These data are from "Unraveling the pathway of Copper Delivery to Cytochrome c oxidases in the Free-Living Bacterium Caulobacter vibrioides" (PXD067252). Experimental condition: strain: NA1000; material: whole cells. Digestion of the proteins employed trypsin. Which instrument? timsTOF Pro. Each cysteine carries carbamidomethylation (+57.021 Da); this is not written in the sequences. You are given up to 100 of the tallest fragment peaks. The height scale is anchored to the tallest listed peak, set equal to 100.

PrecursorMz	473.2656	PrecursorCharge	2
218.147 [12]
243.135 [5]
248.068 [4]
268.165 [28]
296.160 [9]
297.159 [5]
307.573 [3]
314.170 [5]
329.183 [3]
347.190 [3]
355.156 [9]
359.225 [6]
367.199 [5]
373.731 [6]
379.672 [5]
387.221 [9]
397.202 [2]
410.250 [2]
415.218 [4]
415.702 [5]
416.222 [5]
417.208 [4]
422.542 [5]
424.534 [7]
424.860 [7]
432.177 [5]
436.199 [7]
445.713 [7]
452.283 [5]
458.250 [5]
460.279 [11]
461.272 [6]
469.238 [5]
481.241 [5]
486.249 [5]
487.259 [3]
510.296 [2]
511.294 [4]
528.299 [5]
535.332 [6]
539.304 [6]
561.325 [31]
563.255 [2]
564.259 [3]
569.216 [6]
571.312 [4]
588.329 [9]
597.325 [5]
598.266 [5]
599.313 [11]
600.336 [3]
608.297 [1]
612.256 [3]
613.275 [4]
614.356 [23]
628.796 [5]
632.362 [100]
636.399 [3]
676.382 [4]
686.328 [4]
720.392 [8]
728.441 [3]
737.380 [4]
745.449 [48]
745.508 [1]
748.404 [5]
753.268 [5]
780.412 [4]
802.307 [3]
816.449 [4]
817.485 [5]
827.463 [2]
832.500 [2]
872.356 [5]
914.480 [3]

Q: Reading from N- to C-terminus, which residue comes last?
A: Lysine [K].

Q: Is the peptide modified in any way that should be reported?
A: Nope.

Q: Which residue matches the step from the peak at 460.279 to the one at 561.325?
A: They sit 101.046 apart, and that matches threonine (T) (residue mass 101.048).

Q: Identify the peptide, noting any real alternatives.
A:
  EAIATLEAK [very high, 99%]

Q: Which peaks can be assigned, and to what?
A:
y2: 218.147
internal-LE: 243.135
b3-H2O: 296.160
b3: 314.170
y3-H2O: 329.183
y3: 347.190
b4-H2O: 367.199
internal-ATLE: 415.218
y4: 460.279
b5: 486.249
y5: 561.325
y6-H2O: 614.356
y6: 632.362
y7: 745.449

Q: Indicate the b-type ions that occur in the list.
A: b3 and b5.

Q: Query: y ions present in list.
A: y2, y3, y4, y5, y6 and y7.

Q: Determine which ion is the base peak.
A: m/z 632.362: y6, the last 6 residues (ATLEAK), charge 1+.